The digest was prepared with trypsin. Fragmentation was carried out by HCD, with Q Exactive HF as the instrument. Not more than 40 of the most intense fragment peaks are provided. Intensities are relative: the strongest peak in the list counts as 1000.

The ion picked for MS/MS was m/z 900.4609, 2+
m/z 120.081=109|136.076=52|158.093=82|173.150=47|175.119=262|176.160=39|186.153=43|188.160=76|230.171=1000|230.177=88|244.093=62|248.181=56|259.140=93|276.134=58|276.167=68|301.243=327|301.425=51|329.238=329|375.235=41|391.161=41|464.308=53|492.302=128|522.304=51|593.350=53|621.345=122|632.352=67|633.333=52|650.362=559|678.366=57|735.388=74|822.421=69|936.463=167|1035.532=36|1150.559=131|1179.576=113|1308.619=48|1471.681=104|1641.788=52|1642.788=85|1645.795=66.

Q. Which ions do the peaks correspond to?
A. 175.119 y1, 276.167 y2, 375.235 y3, 522.304 y4, 650.362 y5, 1179.576 y11, 1308.619 y12, 1471.681 y13, 329.238 b1, 492.302 b2, 621.345 b3, 678.366 b4, 735.388 b5, 822.421 b6, 936.463 b7, 1035.532 b8, 1150.559 b9, 158.093 y1-NH3, 259.140 y2-NH3, 632.352 y5-H2O, 633.333 y5-NH3, 301.243 a1, 464.308 a2, 593.350 a3, 244.093 int DQ, 276.134 int QF, 391.161 int DQF, 120.081 imm F, 136.076 imm Y, 230.171 tag ion

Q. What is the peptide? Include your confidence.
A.
1. [TMT6plex]-VYEGGSNVDQFVTR: 0.99

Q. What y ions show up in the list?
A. y1, y2, y3, y4, y5, y11, y12 and y13.

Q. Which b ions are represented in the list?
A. b1, b2, b3, b4, b5, b6, b7, b8 and b9.